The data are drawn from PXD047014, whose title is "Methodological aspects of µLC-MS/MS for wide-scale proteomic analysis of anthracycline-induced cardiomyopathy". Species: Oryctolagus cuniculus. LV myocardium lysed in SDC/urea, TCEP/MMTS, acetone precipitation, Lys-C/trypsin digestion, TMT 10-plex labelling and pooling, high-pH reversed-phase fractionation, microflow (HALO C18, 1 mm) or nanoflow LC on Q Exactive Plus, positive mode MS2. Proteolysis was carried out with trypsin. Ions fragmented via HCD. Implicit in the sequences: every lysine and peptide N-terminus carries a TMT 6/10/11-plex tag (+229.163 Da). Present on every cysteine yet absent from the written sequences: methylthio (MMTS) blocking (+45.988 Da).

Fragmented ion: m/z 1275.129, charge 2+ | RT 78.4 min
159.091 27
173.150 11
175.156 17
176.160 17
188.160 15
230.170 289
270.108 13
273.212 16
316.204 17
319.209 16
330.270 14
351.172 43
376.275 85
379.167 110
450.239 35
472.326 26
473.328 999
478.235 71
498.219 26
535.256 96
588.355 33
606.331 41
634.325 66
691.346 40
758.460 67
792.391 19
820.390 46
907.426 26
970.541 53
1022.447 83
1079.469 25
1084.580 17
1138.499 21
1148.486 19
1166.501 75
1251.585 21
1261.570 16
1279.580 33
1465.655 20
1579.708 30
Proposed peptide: CVGVGESDGSIWNPDGIDPK (prob. 0.99)
Chemical formula: C104[13C]8H175N25[15N]2O36S2
Share of listed intensity explained: 94%
Protein match: Glutamate dehydrogenase 1, mitochondrial (GLUD1, A0A5F9D173)
Residues: 389-408
Organism: Oryctolagus cuniculus
Order taken from the database: P14-D15, G16-I17
Interpreted peaks:
159.091	immonium W
230.170	whole tag
270.108	internal PDG
351.172	a1+
376.275	y1+
379.167	b1+
450.239	a2+
473.328	y2+
478.235	b2+
498.219	internal PDGID
535.256	b3+
588.355	y3+
606.331	a4+
634.325	b4+
691.346	b5+
758.460	y5+
792.391	a6+
820.390	b6+
907.426	b7+
970.541	y7+
1022.447	b8+
1079.469	b9+
1084.580	y8+
1138.499	a10+
1148.486	b10-H2O+
1166.501	b10+
1251.585	a11+
1261.570	b11-H2O+
1279.580	b11+
1465.655	b12+
1579.708	b13+